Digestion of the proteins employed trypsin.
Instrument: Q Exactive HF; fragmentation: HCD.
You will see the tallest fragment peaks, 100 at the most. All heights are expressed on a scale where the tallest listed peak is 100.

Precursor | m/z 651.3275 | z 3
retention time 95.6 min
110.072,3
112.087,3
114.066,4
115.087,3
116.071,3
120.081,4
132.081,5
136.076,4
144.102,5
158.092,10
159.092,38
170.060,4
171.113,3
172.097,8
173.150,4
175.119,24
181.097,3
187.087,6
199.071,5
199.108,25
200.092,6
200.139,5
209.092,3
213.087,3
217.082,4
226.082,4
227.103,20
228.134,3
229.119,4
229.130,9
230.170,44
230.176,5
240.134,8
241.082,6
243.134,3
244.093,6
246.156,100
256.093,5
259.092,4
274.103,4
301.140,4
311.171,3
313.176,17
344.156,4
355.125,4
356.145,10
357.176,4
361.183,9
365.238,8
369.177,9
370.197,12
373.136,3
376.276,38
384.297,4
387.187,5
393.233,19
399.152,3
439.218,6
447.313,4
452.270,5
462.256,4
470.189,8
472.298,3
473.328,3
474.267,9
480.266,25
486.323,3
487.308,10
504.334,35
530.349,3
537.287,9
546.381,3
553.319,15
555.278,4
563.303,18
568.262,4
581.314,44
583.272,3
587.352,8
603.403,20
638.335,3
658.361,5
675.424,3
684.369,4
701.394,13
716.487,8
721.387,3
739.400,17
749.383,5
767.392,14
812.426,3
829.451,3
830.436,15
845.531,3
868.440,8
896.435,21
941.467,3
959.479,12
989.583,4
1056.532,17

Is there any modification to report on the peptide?
Yes. To report: a TMT 6/10/11-plex tag on the N-terminus.

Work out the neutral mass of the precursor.
1950.961 Da, found by subtracting 1.00728 from the m/z and multiplying the difference by 3.

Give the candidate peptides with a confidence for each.
- (+229.16)-YSTWEPEENILDAR (99%)

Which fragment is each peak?
* 112.09 = Imm-R-NH3
* 136.08 = Imm-Y
* 158.09 = y1-NH3
* 159.09 = Imm-W
* 175.12 = y1
* 181.10 = y3^2+
* 199.11 = internal EP-CO
* 200.14 = internal NI-CO
* 209.09 = internal EP-H2O
* 226.08 = internal EN-H2O
* 227.10 = internal EP
* 228.13 = internal NI
* 229.12 = internal LD
* 229.13 = y2-NH3
* 230.17 = intact tag
* 241.08 = internal EE-H2O
* 244.09 = internal EN
* 246.16 = y2
* 259.09 = internal EE
* 344.16 = y3-NH3
* 355.13 = internal EEN-H2O
* 356.15 = internal EPE
* 357.18 = internal ENI
* 361.18 = y3
* 365.24 = a1
* 373.14 = internal EEN
* 393.23 = b1
* 452.27 = a2
* 462.26 = b2-H2O
* 470.19 = internal PEEN
* 474.27 = y4
* 480.27 = b2
* 553.32 = a3
* 563.30 = b3-H2O
* 581.31 = b3
* 583.27 = internal PEENI
* 587.35 = y5
* 684.37 = y6-NH3
* 701.39 = y6
* 739.40 = a4
* 749.38 = b4-H2O
* 767.39 = b4
* 812.43 = y7-H2O
* 830.44 = y7
* 868.44 = a5
* 896.44 = b5
* 941.47 = y8-H2O
* 959.48 = y8
* 1056.53 = y9

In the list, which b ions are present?
b1, b2, b3, b4 and b5.

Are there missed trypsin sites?
Zero missed sites.

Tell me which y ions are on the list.
y1, y2, y3, y4, y5, y6, y7, y8 and y9.

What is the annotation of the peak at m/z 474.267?
Peak at m/z 474.267, assigned y4: the last 4 residues (LDAR), charge 1+.